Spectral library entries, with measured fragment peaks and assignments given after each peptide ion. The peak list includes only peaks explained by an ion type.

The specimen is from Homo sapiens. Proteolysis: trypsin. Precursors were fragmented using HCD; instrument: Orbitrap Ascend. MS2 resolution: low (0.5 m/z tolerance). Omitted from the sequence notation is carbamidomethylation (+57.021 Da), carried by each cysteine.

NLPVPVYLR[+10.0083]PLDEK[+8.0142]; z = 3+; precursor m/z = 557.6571
155.08	16	y1
200.10	40	a2
211.15	40	b2-NH3
266.10	12	y2-H2O
526.32	15	y8^2
624.41	100	y10^2
673.58	31	y11^2
722.41	14	y12^2
1051.58	15	y8
1247.72	33	y10
Conf.: confident

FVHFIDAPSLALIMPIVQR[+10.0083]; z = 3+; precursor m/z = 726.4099
185.08	17	y1
507.66	18	b9^2
555.26	22	b10-H2O^2
564.42	19	b10^2
599.81	41	b11^2
622.39	100	y5
753.45	84	y6
759.48	13	b6
830.40	45	b7
866.56	65	y7
867.52	16	y7 13C
979.59	33	y8
996.52	30	b9-H2O
1014.37	31	b9
1050.61	17	y9
1198.61	25	b11
1311.55	18	b12
Conf.: confident

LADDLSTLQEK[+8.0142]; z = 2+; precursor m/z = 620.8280
155.16	15	y1
157.10	41	a2
167.09	21	b2-H2O
185.04	49	b2
284.14	16	y2
300.18	15	b3
395.15	21	y3-NH3
412.23	28	y3
415.16	20	b4
525.39	13	y4
528.39	14	b5
626.40	17	y5
713.47	100	y6
826.46	28	y7
941.51	31	y8
1056.58	95	y9
1127.55	55	y10
Conf.: confident

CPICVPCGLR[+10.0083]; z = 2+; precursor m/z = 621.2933
133.03	9	a1
167.06	8	y1-H2O
185.08	11	y1
230.11	8	a2
258.08	16	b2
371.18	46	b3
531.22	11	b4
541.22	14	y9^2
602.26	9	a5
711.43	28	y6
871.49	100	y7
984.65	43	y8
1081.53	9	y9
Conf.: confident

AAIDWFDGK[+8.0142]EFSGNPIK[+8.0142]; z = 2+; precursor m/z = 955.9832
228.16	43	a3
365.21	72	y3
371.13	68	b4
529.23	42	a5
623.30	38	y6
828.42	60	y14^2
885.01	72	y15^2
899.44	56	y8
1092.63	93	y10
1207.58	91	y11
1271.57	71	b11-NH3
1354.66	100	y12
1546.65	38	b14
1655.80	69	y14
Conf.: confident

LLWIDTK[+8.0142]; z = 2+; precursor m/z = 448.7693
137.10	21	y1-H2O
155.08	23	y1
159.12	33	imm. W
199.16	79	a2
227.18	10	b2
256.16	57	y2
371.20	43	y3
413.33	9	b3
484.29	35	y4
670.41	100	y5
783.48	27	y6
Conf.: confident